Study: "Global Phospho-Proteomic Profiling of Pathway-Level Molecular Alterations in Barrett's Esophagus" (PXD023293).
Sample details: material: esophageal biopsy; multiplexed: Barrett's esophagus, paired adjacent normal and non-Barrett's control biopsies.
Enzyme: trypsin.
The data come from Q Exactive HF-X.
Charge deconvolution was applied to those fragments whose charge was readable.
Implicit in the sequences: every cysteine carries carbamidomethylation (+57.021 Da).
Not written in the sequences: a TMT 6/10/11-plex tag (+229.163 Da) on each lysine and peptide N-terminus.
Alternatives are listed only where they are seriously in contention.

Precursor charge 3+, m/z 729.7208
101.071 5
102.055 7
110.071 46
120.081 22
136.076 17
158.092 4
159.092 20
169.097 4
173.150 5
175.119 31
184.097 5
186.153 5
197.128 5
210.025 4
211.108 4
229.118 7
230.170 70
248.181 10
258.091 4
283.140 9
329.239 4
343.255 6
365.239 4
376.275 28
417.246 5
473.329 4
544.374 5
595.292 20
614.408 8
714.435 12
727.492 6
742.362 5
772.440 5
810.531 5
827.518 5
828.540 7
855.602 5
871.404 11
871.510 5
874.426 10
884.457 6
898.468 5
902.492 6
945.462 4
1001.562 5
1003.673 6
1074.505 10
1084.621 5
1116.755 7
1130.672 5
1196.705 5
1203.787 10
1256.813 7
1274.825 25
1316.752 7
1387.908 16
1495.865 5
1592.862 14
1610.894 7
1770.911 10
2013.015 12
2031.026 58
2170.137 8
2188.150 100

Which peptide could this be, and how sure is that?
YSDFEWLKNELER (high)

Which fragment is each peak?
Imm-E at 102.055, Imm-F at 120.081, Imm-Y at 136.076, y1-NH3 at 158.092, Imm-W at 159.092, y1 at 175.119, cleaved tag at 230.170, a1 at 365.239, y3 at 417.246, b3 at 595.292, int LKNE at 714.435, b4 at 742.362, b5 at 871.404, y7 at 1130.672, y8 at 1316.752, y10 at 1592.862, b10 at 1770.911

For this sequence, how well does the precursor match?
Computed m/z 729.7211, giving -0.4 ppm error.

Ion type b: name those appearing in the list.
b3, b4, b5 and b10.

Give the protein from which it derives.
Sorting nexin-12 (SNX12, Q9UMY4), residues 72 to 84.